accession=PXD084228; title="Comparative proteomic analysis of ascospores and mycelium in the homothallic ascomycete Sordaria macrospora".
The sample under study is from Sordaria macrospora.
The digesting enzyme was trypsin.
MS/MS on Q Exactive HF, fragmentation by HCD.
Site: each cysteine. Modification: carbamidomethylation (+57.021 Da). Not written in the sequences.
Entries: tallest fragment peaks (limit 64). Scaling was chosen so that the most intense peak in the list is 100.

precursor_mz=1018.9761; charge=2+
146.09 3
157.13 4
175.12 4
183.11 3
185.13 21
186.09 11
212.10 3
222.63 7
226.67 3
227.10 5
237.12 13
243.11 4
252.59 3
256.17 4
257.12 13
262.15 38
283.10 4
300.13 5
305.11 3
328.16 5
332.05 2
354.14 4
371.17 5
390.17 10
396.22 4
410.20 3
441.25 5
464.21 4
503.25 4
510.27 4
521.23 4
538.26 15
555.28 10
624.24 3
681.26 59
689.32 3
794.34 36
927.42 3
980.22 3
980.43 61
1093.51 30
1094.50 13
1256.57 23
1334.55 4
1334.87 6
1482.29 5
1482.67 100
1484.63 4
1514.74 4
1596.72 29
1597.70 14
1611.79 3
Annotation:
mz,ion
175.12,y1
262.15,y2
464.21,y4
624.24,y5
681.26,y6
794.34,y7
980.43,y8
1093.51,y9
1256.57,y10
1482.67,y12
1596.72,y13
185.13,b2
256.17,b3
441.25,b5
555.28,b6
538.26,b6-NH3
927.42,b9-NH3
157.13,a2
186.09,internal-GQ
212.10,internal-NP
227.10,internal-PE
243.11,internal-QN
257.12,internal-AGQ
300.13,internal-GQN
328.16,internal-AAGQ
371.17,internal-AGQN
390.17,internal-PEY
Possible peptides:
1. LAAGQNPEYLWIGCSDSR (confidence 0.99)
Modified residues: only the fixed ones
Theoretical neutral mass: 2035.9422 Da
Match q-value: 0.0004
Protein's organism: Sordaria macrospora
Observed mass: 2035.938 Da